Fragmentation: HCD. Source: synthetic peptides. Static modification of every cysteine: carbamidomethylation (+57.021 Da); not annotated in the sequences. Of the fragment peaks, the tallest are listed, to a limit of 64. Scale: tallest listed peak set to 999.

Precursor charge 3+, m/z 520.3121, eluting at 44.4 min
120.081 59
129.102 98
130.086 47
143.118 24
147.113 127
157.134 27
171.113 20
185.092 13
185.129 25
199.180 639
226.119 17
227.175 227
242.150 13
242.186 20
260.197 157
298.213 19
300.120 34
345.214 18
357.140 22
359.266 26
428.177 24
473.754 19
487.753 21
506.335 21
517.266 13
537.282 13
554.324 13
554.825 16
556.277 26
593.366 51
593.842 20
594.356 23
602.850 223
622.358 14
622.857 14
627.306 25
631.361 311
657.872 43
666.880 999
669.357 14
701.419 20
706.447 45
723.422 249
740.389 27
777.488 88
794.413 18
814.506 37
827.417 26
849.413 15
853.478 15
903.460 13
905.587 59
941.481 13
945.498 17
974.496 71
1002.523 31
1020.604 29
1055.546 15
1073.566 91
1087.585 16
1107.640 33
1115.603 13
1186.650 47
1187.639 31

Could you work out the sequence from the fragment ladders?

With m/z 520.3121 and charge 3+, the precursor has a neutral mass of 1557.914 Da.

y series, C-terminal end first, starting from the mass of water plus a proton (19.018):
y1 147.113: +128.095 = K
y2 260.197: +113.084 = L/I
y3 359.266: +99.069 = V
y4 506.335: +147.069 = F
y5 593.366: +87.031 = S
y6 706.447: +113.081 = L/I
y7 777.488: +71.041 = A
y8 905.587: +128.099 = K
y9 1020.604: +115.017 = D
y10 1107.640: +87.036 = S
Beyond the last y ion, up to the whole peptide (MH+): 451.28 = a stretch that the mass alone does not identify

b series, reading in from the N-terminus, initial value a proton (1.007):
b2 227.175: +226.168 = perhaps L/I + L/I
b3 298.213: +71.038 = A
b? 853.478: +555.265 = a stretch that the mass alone does not identify

Between the cleavages of b 298.213 and y 1107.640, by the precursor mass: 154.08 = a gap consistent with G + P

Partial sequence: {226.168}A{154.08}SDKALSFVLK. L stands for leucine or isoleucine, which have the same mass.

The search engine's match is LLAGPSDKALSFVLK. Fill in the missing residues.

LL weighs 226.168, for the gap of 226.168.
GP weighs 154.074, for the gap of 154.08.
Whole peptide: calculated 1557.913 Da, measured 1557.914.

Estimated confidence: secure
Explained peaks: y1 (147.113), y2 (260.197), y3 (359.266), y4 (506.335), y5 (593.366), y6 (706.447), y7 (777.488), y8 (905.587), y9 (1020.604), y10 (1107.640), y10^2 (554.324), y11^2 (602.850), y12^2 (631.361), y13^2 (666.880), y14^2 (723.422), b2 (227.175), b3 (298.213), b9 (853.478), y1-H2O (129.102), y1-NH3 (130.086), y2-H2O (242.186), y6-NH3^2 (345.214), y11-H2O^2 (593.842), y12-H2O^2 (622.358), y13-H2O^2 (657.872), a2 (199.180), internal LA-CO (157.134), internal PS (185.092), internal LA (185.129), internal AGP (226.119), internal LAG (242.150), internal PSD (300.120), internal GPSD (357.140), Imm-F (120.081), y10^2 iso1 (554.825), y12-H2O^2 iso1 (622.857)